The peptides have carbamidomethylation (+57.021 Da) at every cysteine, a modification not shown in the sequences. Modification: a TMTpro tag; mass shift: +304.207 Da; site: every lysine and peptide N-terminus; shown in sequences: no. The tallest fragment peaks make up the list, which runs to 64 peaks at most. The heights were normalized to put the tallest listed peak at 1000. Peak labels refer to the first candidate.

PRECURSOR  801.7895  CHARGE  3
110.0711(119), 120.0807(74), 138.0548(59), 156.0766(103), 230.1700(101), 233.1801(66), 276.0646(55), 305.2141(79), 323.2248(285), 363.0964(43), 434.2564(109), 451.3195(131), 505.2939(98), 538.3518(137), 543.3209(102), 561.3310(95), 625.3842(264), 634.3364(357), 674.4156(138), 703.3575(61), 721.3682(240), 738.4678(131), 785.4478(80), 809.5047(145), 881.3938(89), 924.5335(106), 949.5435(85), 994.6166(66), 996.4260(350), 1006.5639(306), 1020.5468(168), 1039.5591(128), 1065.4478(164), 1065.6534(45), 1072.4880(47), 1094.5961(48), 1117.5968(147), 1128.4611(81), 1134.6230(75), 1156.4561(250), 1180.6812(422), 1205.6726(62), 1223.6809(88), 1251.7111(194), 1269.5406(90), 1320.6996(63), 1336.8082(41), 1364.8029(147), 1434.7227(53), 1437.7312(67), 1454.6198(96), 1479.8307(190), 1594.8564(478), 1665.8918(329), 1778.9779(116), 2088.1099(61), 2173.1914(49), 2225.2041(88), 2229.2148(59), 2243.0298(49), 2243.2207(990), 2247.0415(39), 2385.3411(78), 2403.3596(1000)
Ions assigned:
- 305.2141: intact tag
- 451.3195: y1
- 538.3518: y2
- 625.3842: y3
- 738.4678: y4
- 809.5047: y5
- 924.5335: y6
- 994.6166: b3
- 1039.5591: y7
- 1065.6534: b4
- 1134.6230: y8-H2O
- 1180.6812: b5
- 1205.6726: y9-H2O
- 1223.6809: y9
- 1251.7111: b6
- 1320.6996: y10-H2O
- 1336.8082: a7
- 1364.8029: b7
- 1479.8307: b8
- 1594.8564: b9
- 1665.8918: b10
- 1778.9779: b11
- 2403.3596: precursor
Candidates:
1. QKEADAIDDALSSK | high
Mass error: -0.3 ppm
Explained intensity: 44%
Bonds covered: 11 of 13
Source protein: Disheveled-associated activator of morphogenesis 1 (Daam1, A0A8I6GM04)
Residues: 666-679
Protein's organism: Rattus norvegicus
Measured neutral mass: 2402.347 Da
Residues the ladder does not order: Q1-E3

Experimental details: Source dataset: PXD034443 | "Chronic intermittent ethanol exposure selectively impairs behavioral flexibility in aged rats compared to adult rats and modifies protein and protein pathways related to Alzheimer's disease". The sample was prepared from Rattus norvegicus. Recorded for this sample: material: hippocampus; time: aged (70 weeks old at start); tmt mix: ethanol gavage and water gavage rats; fraction: 22. Enzyme: trypsin. The measurements were made on Q Exactive HF.